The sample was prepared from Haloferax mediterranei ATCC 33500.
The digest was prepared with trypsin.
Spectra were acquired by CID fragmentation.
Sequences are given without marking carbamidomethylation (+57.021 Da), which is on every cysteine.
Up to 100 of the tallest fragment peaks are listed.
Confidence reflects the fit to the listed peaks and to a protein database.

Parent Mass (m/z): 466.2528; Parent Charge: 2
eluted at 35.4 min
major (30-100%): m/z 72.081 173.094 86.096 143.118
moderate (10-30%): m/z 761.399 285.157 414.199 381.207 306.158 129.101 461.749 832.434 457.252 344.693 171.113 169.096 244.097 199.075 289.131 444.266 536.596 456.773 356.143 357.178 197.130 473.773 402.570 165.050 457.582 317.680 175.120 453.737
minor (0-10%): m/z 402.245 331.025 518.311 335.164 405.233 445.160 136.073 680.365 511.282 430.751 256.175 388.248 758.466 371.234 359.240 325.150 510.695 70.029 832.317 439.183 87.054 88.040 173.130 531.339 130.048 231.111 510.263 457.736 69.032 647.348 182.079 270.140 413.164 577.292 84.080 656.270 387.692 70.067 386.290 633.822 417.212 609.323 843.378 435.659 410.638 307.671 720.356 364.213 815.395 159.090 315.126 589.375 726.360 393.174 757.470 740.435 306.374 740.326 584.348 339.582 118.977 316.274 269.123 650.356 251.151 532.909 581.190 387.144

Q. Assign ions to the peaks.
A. 175.12 [y1 +R], 306.16 [y2 +M], 405.23 [y3 +V], 518.31 [y4 +L], 647.35 [y5 +E], 761.40 [y6 +N], 381.21 [y6^2], 832.43 [y7 +A], 171.11 [b2 +VA], 285.16 [b3 +N], 414.20 [b4 +E], 289.13 [y2-NH3], 251.15 [y4-NH3^2], 815.40 [y7-NH3], 510.26 [b5-NH3], 609.32 [b6-NH3], 143.12 [a2], 457.25 [precursor-H2O^2], 457.74 [precursor-NH3^2], 357.18 [int(NEL)], 72.08 [Imm-V], 86.10 [Imm-L/I], 87.05 [Imm-N]

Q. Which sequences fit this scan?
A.
- VANELVMR (highly likely)

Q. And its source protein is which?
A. Alanine--tRNA ligase (alaS, I3R139), residues 665 to 672.